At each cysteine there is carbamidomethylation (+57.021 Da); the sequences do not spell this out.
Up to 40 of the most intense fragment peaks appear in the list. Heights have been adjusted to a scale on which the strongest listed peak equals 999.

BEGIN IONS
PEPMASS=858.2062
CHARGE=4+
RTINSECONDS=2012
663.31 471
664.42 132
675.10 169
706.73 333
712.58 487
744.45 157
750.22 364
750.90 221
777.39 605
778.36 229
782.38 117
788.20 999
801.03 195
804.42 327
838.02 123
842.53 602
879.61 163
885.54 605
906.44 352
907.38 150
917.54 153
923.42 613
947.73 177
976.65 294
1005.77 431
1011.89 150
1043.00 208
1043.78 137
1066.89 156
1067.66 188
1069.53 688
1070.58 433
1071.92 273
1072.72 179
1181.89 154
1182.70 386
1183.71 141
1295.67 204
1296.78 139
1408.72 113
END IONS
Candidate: TDSLSSLRPIKVDSQEHKIILYENPNFTGK (0.99)
Mods: none | Precursor mass error: +0.5 ppm | Source protein: Beta-crystallin B2 (Crybb2, P62697) | Position in protein: 91-120 | Protein's organism: Rattus norvegicus | Measured neutral mass: 3428.796 Da | Stretches of unproven order: T1-D2, S3-V12, D13-S14, Q15-H17, P25-K30
Fragment matches: 663.31 = y6, 664.42 = y6 iso1, 712.58 = b19(3+), 750.90 = b14(2+), 777.39 = y7, 778.36 = y7 iso1, 842.53 = b22(3+) or b8-18, 885.54 = b23(3+), 906.44 = y8, 907.38 = y8 iso1, 923.42 = b24(3+), 947.73 = b17(2+), 1011.89 = b18(2+), 1043.00 = y27(3+) or b27(3+), 1066.89 = y18(2+), 1069.53 = y9, 1071.92 = y28(3+), 1182.70 = y10, 1183.71 = y10 iso1, 1295.67 = y11, 1296.78 = y11 iso1, 1408.72 = y12

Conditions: The biological source of the sample is Rattus norvegicus. Experimental condition: strain: Brown Norway; material: retina. Digestion of the proteins employed trypsin. Which instrument? LTQ Orbitrap Velos. Low-resolution MS/MS; allow 0.5 m/z on fragment masses.